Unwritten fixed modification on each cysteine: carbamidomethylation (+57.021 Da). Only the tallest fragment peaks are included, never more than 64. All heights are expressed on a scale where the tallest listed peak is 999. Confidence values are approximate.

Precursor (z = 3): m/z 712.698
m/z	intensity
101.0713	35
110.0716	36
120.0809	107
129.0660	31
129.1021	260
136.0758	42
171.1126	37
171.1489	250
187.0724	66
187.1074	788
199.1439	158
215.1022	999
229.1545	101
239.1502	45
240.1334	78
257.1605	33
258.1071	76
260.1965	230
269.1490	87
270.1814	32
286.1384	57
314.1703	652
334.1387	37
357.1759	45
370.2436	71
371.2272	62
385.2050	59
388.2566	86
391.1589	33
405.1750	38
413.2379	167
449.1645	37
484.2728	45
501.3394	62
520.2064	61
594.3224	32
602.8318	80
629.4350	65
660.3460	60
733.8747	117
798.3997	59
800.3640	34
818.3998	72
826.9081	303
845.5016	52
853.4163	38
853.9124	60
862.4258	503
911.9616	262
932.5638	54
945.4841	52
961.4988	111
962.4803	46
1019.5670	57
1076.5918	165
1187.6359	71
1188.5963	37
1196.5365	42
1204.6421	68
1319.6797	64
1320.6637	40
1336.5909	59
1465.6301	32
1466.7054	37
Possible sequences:
#1 DVVVAGEFDQGSSSEKIQKL (0.99)
Modified residues: none
Formula: C92H150N24O34
Theoretical neutral mass: 2135.0746 Da
Share of listed intensity explained: 84%
Bond coverage: 15 of 19
Protein match: Chymotrypsinogen A (P00766)
Taxon: Bos taurus
Observed mass: 2135.072 Da
Cleavage: one end was not made by the enzyme
Stretches of unproven order: D1-V2, S14-E15, K19-L20
Fragment ions:
imm. Q	101.0713
imm. F	120.0809
int(AG)	129.0660
int(VA)	171.1126
int(VV-CO)	171.1489
int(GE)	187.0724
a2	187.1074
int(VV)	199.1439
b2	215.1022
int(QK)	257.1605
int(AGE)	258.1071
y2	260.1965
int(VVA)	270.1814
b3	314.1703
int(GEF)	334.1387
int(VAGE)	357.1759
y3-H2O	370.2436
y3-NH3	371.2272
y3	388.2566
int(FDQ)	391.1589
int(AGEF)	405.1750
b4	413.2379
int(GEFD)	449.1645
b5	484.2728
y4	501.3394
int(EFDQ)	520.2064
y11-NH3 2+	594.3224
y11 2+	602.8318
y5	629.4350
y12 2+	660.3460
y13 2+	733.8747
y14 2+	798.3997
y15-NH3 2+	818.3998
y15 2+	826.9081
y7	845.5016
y16-H2O 2+	853.4163
y16-NH3 2+	853.9124
y16 2+	862.4258
y17 2+	911.9616
y18 2+	961.4988
y9	1019.5670
y10	1076.5918
y11-NH3	1187.6359
y11	1204.6421
y12	1319.6797

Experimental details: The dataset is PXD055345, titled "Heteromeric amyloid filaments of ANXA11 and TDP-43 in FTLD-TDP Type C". The biological material was derived from Homo sapiens. The digesting enzyme was chymotrypsin. Data were collected with HCD fragmentation on Q Exactive Plus.